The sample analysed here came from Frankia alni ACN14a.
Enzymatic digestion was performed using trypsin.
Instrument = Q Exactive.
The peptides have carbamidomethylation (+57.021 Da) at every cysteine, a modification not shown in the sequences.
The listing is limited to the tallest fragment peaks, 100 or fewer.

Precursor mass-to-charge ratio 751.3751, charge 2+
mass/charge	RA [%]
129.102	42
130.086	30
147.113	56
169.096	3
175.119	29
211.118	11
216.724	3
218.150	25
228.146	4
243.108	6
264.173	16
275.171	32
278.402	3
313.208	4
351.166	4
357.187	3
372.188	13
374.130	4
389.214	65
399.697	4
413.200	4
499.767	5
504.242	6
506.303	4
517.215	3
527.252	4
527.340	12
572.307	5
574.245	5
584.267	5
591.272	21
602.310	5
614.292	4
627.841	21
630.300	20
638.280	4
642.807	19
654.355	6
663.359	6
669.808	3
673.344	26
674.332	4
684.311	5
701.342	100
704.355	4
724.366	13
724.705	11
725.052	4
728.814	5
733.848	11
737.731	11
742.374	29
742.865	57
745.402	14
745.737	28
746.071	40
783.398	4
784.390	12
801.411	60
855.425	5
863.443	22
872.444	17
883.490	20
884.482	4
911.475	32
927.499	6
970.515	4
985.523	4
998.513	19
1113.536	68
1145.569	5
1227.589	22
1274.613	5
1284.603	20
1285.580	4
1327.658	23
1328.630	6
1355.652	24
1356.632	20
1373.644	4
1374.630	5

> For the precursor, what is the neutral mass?
1500.736 Da [(m/z − 1.00728) × 2].

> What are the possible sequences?
ARECLAPLSDNGAK
Confidence: 0.99

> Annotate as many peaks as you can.
129.102	y1-H2O
130.086	y1-NH3
147.113	y1
169.096	AP internal
211.118	b2-NH3
218.150	y2
228.146	b2
243.108	NGA internal
275.171	y3
357.187	b3
372.188	y4-NH3
374.130	SDNG internal
389.214	y4
399.697	b7^2
413.200	PLSD internal
499.767	b9^2
504.242	y5
517.215	b4
574.245	y6-NH3
584.267	PLSDNG internal
591.272	y6
602.310	a5
614.292	b11^2
630.300	b5
642.807	b12^2
669.808	b13-NH3^2
673.344	a6
684.311	b6-NH3
701.342	b6
704.355	y7
742.374	prec-H2O^2
742.865	prec-NH3^2
783.398	y8-H2O
784.390	y8-NH3
801.411	y8
855.425	y9-NH3
872.444	y9
911.475	b8
970.515	a9
985.523	y10
998.513	b9
1113.536	b10
1145.569	y11
1227.589	b11
1274.613	y12
1284.603	b12
1355.652	b13

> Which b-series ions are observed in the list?
b2, b3, b4, b5, b6, b7, b8, b9, b10, b11, b12 and b13.